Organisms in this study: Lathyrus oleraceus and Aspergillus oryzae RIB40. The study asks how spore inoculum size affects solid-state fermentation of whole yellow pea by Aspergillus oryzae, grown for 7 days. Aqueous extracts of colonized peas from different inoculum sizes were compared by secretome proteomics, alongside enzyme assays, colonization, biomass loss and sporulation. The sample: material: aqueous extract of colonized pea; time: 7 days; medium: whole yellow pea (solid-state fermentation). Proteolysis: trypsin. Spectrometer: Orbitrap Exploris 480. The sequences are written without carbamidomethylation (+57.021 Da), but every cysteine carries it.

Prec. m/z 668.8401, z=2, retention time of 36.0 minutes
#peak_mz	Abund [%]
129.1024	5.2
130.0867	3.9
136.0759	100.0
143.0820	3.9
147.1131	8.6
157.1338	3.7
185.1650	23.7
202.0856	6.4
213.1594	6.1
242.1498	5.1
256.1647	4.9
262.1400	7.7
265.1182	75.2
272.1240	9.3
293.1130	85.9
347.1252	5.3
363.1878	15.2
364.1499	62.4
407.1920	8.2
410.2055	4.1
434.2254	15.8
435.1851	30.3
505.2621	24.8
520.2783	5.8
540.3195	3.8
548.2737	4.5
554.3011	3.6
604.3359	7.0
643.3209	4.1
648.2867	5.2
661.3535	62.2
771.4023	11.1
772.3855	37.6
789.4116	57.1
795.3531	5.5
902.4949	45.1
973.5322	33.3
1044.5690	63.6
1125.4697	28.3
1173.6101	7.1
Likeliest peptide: YEAAIQGVAATDK
How sure: confident, 99%
Not ruled out: none
Elemental formula: C58H93N15O21
Theoretical neutral mass: 1335.6670 Da
Error: -1.0 ppm
Share of listed intensity explained: 89%
Bonds covered: 12 of 12
Precursor neutral mass: 1335.666 Da
Residues whose order the peaks leave open: none
Interpreted peaks: 147.1131 [y1+] | 262.1400 [y2+] | 363.1878 [y3+] | 434.2254 [y4+] | 505.2621 [y5+] | 604.3359 [y6+] | 661.3535 [y7+] | 789.4116 [y8+] | 902.4949 [y9+] | 973.5322 [y10+] | 1044.5690 [y11+] | 1173.6101 [y12+] | 293.1130 [b2+] | 364.1499 [b3+] | 435.1851 [b4+] | 548.2737 [b5+] | 129.1024 [y1-H2O+] | 130.0867 [y1-NH3+] | 771.4023 [y8-H2O+] | 772.3855 [y8-NH3+] | 265.1182 [a2+] | 407.1920 [a4+] | 520.2783 [a5+] | 143.0820 [AA internal] | 242.1498 [IQ internal] | 256.1647 [AAI internal] | 272.1240 [EAA internal] | 136.0759 [imm Y]